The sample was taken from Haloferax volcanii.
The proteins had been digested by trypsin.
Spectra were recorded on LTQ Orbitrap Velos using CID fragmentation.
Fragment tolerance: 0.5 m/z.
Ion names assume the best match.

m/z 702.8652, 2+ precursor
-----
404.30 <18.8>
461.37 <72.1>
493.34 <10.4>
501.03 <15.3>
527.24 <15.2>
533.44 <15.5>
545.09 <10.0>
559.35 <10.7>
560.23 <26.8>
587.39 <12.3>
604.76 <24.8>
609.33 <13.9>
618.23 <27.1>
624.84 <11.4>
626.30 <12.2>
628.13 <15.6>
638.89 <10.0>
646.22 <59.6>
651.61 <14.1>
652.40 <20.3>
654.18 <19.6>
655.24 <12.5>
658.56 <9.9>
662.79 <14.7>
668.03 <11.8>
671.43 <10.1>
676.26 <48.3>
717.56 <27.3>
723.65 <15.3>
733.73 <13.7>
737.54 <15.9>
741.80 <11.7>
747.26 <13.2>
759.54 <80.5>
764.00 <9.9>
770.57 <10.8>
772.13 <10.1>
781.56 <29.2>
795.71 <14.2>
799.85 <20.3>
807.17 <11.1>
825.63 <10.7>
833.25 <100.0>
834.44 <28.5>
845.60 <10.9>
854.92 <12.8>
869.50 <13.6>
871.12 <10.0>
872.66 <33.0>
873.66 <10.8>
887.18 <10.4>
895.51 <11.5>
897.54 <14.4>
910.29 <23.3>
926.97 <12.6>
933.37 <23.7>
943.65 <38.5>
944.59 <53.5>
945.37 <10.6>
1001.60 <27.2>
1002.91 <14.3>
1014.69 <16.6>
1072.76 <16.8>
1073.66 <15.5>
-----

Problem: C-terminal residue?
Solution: R, arginine.

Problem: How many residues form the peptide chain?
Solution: 15 amino acid residues.

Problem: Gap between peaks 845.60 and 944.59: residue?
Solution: The difference is 98.99, which corresponds to valine (V), residue mass 99.07.

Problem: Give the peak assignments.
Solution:
  404.30 y4
  461.37 y5
  533.44 b6
  671.43 y7-NH3
  717.56 b8
  759.54 y8
  845.60 b9
  872.66 y9
  873.66 y9 isotope
  943.65 y10
  944.59 b10
  1001.60 b11
  1014.69 y11

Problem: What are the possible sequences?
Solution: GFDAAALAQVGASAR (near certain, 99%)

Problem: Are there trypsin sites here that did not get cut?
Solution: Missed cleavages: none.